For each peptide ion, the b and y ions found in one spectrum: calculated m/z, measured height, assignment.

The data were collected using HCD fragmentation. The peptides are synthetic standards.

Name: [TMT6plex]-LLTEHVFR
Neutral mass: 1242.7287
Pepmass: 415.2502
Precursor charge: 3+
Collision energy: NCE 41
mass	Abundance	Ion
175.119	65	y1
279.661	13	y4^2+
322.187	34	y2
343.254	100	b1
421.256	47	y3
456.338	49	b2
535.316	2	b7^2+
557.386	24	b3
558.315	18	y4
686.429	17	b4
788.405	5	y6
901.489	2	y7

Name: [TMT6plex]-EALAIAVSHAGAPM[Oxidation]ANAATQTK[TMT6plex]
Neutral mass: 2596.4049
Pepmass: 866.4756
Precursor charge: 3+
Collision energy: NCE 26
mass	Abundance	Ion
359.213	2	b1
376.276	6	y1
430.250	2	b2
477.323	5	y2
543.334	2	b3
561.329	14	b9^2+
596.848	33	b10^2+
605.382	4	y3
614.371	3	b4
625.359	29	b11^2+
639.340	26	y10^2+
660.877	100	b12^2+
674.858	2	y11^2+
706.430	7	y4
709.404	2	b13^2+
727.455	5	b5
738.888	6	y13^2+
777.467	8	y5
782.921	5	b14^2+
798.492	6	b6
807.417	7	y14^2+
818.440	6	b15^2+
848.504	4	y6
850.933	6	y15^2+
875.461	6	b16^2+
897.561	7	b7
900.467	2	y16^2+
910.980	8	b17^2+
946.499	5	b18^2+
962.547	5	y7
984.593	8	b8
1033.584	3	y8
1061.052	1	b20^2+
1120.107	1	y21^2+
1121.652	2	b9
1180.619	1	y9
1192.689	1	b10
1277.672	20	y10
1320.747	6	b12
1348.709	1	y11
1405.731	6	y12
1476.768	2	y13

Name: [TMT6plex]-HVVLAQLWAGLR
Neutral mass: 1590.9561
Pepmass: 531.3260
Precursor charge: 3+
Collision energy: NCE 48
mass	Abundance	Ion
175.119	26	y1
184.118	4	b1^2+
233.652	9	b2^2+
283.187	12	b3^2+
288.203	2	y2
339.729	7	b4^2+
345.224	9	y3
367.229	100	b1
416.262	24	y4
466.298	86	b2
565.366	54	b3
602.341	25	y5
678.450	15	b4
715.425	13	y6
749.487	8	b5
843.484	4	y7
877.546	2	b6
914.521	3	y8
1027.605	1	y9

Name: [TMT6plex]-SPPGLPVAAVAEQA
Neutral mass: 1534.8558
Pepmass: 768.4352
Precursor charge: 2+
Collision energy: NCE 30
mass	Abundance	Ion
218.114	29	y2
317.202	13	b1
347.156	5	y3
418.193	5	y4
511.308	17	b3
517.262	3	y5
568.329	5	b4
681.413	100	b5
778.466	2	b6
855.457	2	y9
877.534	21	b7
948.572	17	b8
1019.609	38	b9
1118.677	25	b10
1189.714	11	b11
1219.668	3	y13
1318.757	11	b12

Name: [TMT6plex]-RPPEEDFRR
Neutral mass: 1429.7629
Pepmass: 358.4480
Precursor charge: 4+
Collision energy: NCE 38
mass	Abundance	Ion
166.114	3	y2^2+
175.119	42	y1
193.639	3	b1^2+
239.648	100	y3^2+
242.166	4	b2^2+
290.692	3	b3^2+
297.161	6	y4^2+
331.220	2	y2
355.213	10	b4^2+
361.683	4	y5^2+
386.271	3	b1
419.735	13	b5^2+
426.204	4	y6^2+
474.730	11	y7^2+
477.248	20	b6^2+
523.257	2	y8^2+

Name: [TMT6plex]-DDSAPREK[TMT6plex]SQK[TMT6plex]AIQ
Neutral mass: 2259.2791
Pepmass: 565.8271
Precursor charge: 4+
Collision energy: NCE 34
mass	Abundance	Ion
147.076	16	y1
345.197	5	b1
460.224	58	b2
547.256	11	b3
548.338	5	y10^3+
601.028	100	y12^3+
618.293	11	b4
639.370	11	y13^3+
644.037	5	b11^3+
667.716	5	b12^3+
705.411	5	b13^3+

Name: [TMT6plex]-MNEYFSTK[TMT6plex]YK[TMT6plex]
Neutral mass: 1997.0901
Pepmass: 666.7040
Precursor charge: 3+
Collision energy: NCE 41
mass	Abundance	Ion
361.211	49	b1
376.276	76	y1
448.802	10	y3^2+
475.254	41	b2
499.326	12	y4^2+
539.339	71	y2
542.842	21	y5^2+
604.296	100	b3
616.376	22	y6^2+
697.908	24	y7^2+
730.386	11	b8^2+
762.429	8	y8^2+
767.360	57	b4
811.918	9	b9^2+
819.451	23	y9^2+
896.597	12	y3
914.428	35	b5
997.645	10	y4
1001.460	21	b6
1102.508	14	b7
1231.745	17	y6
1394.808	6	y7

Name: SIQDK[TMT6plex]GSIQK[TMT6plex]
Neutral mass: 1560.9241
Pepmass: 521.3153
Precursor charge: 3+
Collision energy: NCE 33
mass	Abundance	Ion
201.123	25	b2
252.671	7	y2^2+
329.182	10	b3
376.276	62	y1
401.237	7	b5^2+
504.334	100	y2
559.869	41	y6^2+
617.382	80	y7^2+
681.411	77	y8^2+
704.450	16	y4
761.472	40	y5
945.520	8	b7

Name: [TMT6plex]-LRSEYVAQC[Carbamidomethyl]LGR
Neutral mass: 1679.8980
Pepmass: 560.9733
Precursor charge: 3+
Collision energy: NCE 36
mass	Abundance	Ion
175.119	54	y1
232.140	12	y2
250.181	15	b2^2+
293.697	3	b3^2+
317.160	3	y5^2+
343.254	6	b1
345.224	12	y3
358.219	52	b4^2+
439.750	31	b5^2+
489.285	35	b6^2+
505.255	35	y4
524.803	48	b7^2+
588.832	60	b8^2+
633.314	38	y5
668.848	31	b9^2+
704.351	100	y6
715.430	9	b4
725.390	9	b10^2+
753.900	19	b11^2+
803.419	34	y7
878.493	12	b5
966.483	28	y8
977.562	7	b6
1048.599	9	b7
1095.525	6	y9
1176.657	7	b8
1182.557	9	y10

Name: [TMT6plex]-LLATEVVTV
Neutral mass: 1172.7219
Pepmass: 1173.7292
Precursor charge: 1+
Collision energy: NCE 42
mass	Abundance	Ion
219.134	2	y2
343.254	100	b1
456.338	65	b2
527.375	46	b3
628.423	29	b4
757.466	29	b5
856.534	3	b6

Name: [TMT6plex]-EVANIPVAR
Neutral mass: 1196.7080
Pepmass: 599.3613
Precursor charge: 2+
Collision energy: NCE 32
mass	Abundance	Ion
175.119	44	y1
246.156	4	y2
345.224	1	y3
359.213	31	b1
442.277	21	y4
458.281	20	b2
529.318	17	b3
555.361	7	y5
643.361	92	b4
669.404	10	y6
740.441	31	y7
756.445	100	b5
839.510	49	y8
853.498	4	b6
952.567	18	b7
1023.604	15	b8

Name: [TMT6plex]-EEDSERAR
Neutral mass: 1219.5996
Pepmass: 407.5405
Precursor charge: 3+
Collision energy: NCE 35
mass	Abundance	Ion
175.119	38	y1
201.632	17	y3^2+
246.156	18	y2
266.154	4	y4^2+
309.670	100	y5^2+
359.213	24	b1
367.183	10	y6^2+
402.257	4	y3
431.704	13	y7^2+
488.255	26	b2
531.300	8	y4
603.282	53	b3
618.332	4	y5
690.314	6	b4

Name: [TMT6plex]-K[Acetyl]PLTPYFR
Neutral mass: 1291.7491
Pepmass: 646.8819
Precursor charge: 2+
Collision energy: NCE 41
mass	Abundance	Ion
175.119	59	y1
322.187	8	y2
356.234	13	b4^2+
400.276	100	b1
404.760	1	b5^2+
485.251	1	y3
497.328	6	b2
582.303	20	y4
610.413	14	b3
683.351	5	y5
711.460	17	b4
796.435	3	y6
893.488	32	y7
971.576	2	b6

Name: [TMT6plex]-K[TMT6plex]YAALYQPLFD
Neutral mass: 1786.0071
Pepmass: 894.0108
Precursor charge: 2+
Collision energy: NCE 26
mass	Abundance	Ion
281.113	8	y2
394.197	2	y3
491.250	46	y4
503.328	5	b5^2+
584.860	13	b6^2+
587.428	2	b1
619.309	3	y5
648.889	100	b7^2+
697.416	7	b8^2+
750.491	2	b2
753.958	67	b9^2+
821.529	3	b3
827.492	36	b10^2+
892.566	6	b4
1005.650	12	b5
1168.713	20	b6
1296.772	72	b7
1506.908	2	b9